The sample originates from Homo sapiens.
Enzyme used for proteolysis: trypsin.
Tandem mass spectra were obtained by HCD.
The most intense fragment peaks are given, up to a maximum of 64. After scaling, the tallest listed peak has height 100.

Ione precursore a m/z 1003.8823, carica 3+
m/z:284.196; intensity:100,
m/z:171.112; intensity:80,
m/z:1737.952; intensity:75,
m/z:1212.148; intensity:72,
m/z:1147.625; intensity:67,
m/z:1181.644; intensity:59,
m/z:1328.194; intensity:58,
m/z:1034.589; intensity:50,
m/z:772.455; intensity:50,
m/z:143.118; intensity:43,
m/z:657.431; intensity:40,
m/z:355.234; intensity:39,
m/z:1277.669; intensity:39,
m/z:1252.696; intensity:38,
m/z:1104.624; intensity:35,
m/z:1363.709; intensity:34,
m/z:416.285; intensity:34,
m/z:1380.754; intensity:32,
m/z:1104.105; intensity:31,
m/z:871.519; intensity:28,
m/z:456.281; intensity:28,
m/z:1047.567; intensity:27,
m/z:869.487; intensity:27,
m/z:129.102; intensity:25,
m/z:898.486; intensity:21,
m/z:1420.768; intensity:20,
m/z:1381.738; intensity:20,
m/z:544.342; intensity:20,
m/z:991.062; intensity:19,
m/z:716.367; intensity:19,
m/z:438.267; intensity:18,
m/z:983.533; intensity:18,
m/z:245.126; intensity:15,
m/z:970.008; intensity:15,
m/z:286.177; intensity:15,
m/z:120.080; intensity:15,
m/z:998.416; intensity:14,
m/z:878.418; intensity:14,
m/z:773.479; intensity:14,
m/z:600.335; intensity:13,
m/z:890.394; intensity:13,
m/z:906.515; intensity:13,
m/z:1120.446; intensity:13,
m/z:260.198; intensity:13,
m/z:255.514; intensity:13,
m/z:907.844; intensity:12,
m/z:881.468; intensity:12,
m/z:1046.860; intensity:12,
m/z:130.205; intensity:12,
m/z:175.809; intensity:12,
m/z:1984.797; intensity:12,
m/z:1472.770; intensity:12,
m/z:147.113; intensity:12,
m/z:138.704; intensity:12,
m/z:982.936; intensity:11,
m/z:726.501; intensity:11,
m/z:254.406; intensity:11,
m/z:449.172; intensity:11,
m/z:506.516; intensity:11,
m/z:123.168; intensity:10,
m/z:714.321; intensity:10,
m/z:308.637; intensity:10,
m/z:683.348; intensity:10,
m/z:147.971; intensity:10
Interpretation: AVLATMESLNGGKPFLQAFYVDLQGVIK
Confidence: fairly high, 90%
Share of listed intensity explained: 73%; Backbone bonds with an ion: 20 of 27; Protein's organism: Homo sapiens
Annotation: 147.113 y1, 260.198 y2, 416.285 y4, 544.342 y5, 657.431 y6, 772.455 y7, 871.519 y8, 1034.589 y9, 1181.644 y10, 1252.696 y11, 1380.754 y12, 1737.952 y15, 869.487 y15++, 1047.567 y19++, 1104.105 y20++, 1147.625 y21++, 1212.148 y22++, 1277.669 y23++, 1328.194 y24++, 1363.709 y25++, 171.112 b2, 284.196 b3, 355.234 b4, 456.281 b5, 716.367 b7, 129.102 y1-H2O, 438.267 b5-H2O, 143.118 a2, 245.126 int PF, 286.177 int LAT, 449.172 int TMES, 120.080 imm. F